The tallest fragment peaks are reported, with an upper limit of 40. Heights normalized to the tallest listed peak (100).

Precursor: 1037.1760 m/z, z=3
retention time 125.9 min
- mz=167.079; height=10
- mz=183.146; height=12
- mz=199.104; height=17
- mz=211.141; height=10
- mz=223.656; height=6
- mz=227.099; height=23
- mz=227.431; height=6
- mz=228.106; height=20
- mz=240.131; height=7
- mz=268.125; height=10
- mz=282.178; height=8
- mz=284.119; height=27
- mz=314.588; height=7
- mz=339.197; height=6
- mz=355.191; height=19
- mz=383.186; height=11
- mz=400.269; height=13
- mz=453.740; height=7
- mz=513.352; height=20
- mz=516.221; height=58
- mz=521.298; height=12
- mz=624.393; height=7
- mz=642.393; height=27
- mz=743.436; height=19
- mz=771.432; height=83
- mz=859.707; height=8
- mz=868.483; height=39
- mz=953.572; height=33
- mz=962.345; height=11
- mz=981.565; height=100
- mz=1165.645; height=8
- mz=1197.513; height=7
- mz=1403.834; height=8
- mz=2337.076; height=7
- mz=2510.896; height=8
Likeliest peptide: [+229.1629]-GILEEPLPSTSSEEEDPLAGISLPEGVD - good, 90%
Mods: a TMT 6/10/11-plex tag on the N-terminus
Mass error: -12.2 ppm
Bonds covered: 8 of 27
Protein: E3 ubiquitin-protein ligase HUWE1 (Huwe1, Q7TMY8)
Residues: 2942-2969
Protein's organism: Mus musculus
Termini: one end was not made by the enzyme
Order not shown by the fragments: G1-I2, P8-S9, T10-L23, P24-D28
Peak identities: 516.22 is y5, 400.27 is b2, 513.35 is b3, 642.39 is b4, 771.43 is b5, 868.48 is b6, 981.57 is b7, 1165.65 is b9, 743.44 is a5, 953.57 is a7, 183.15 is internal PL-28, 199.10 is internal EP-28, 211.14 is internal PL, 227.10 is internal EP, 282.18 is internal PLA, 284.12 is internal PEG, 339.20 is internal PLAG, 383.19 is internal PEGV

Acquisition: Taxon: Mus musculus. Sample details: run type: fraction series; material: striatum; mixed conditions: vehicle + L-dopa and sitagliptin + L-dopa; fraction: fraction 03. Enzymatic digestion was performed using trypsin. Which instrument and fragmentation? Orbitrap Exploris 240 and HCD.